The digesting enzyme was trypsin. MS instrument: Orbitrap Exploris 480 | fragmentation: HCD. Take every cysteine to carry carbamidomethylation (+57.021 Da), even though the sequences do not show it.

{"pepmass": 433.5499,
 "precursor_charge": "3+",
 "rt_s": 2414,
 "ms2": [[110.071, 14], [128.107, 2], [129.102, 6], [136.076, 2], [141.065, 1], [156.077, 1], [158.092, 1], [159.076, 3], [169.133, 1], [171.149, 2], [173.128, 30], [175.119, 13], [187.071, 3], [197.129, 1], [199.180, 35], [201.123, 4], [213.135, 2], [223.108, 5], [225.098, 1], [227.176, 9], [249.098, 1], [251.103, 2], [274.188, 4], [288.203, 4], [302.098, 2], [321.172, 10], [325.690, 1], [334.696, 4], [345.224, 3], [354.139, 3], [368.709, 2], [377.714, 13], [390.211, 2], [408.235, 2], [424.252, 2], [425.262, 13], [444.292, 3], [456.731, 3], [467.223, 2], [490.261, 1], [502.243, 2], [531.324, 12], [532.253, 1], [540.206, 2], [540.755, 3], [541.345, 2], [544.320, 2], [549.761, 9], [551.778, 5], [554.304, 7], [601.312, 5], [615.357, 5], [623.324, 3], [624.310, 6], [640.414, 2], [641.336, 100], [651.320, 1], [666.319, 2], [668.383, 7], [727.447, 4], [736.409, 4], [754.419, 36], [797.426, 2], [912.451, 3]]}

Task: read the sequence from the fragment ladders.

The precursor appears at m/z 433.5499 with charge 3+; its neutral mass is 1297.628 Da.

Starting from water plus a proton (19.018), the y series reads from the C-terminus:
y1 175.119: +156.101 = R
y2 288.203: +113.084 = L/I
y3 345.224: +57.021 = G
y4 444.292: +99.068 = V
y5 531.324: +87.032 = S
y6 668.383: +137.059 = H
y7 797.426: +129.043 = E
y8 912.451: +115.025 = D
Subtract the last y ion from the whole peptide (MH+): 386.18 = residues left unassigned

The steps fix <gap 386.18>DEHSVGLR, where a mass stands for residues that they leave open. Mass does not tell L from I, so L stands for either.

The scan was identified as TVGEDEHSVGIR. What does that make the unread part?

- TVGE: calculated 386.180, observed 386.18
Whole peptide: calculated 1297.626 Da, measured 1297.628.

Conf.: high, 99%
Peak labels: [(110.07, "H immonium"), (158.09, "y1-NH3"), (173.13, "a2"), (175.12, "y1"), (201.12, "b2"), (288.20, "y2"), (302.10, "internal-GED"), (325.69, "y6-H2O²⁺"), (334.70, "y6²⁺"), (345.22, "y3"), (354.14, "internal-EHS"), (390.21, "y7-H2O²⁺"), (444.29, "y4"), (456.73, "y8²⁺"), (531.32, "y5"), (540.76, "y10-H2O²⁺"), (549.76, "y10²⁺"), (668.38, "y6"), (797.43, "y7"), (912.45, "y8")]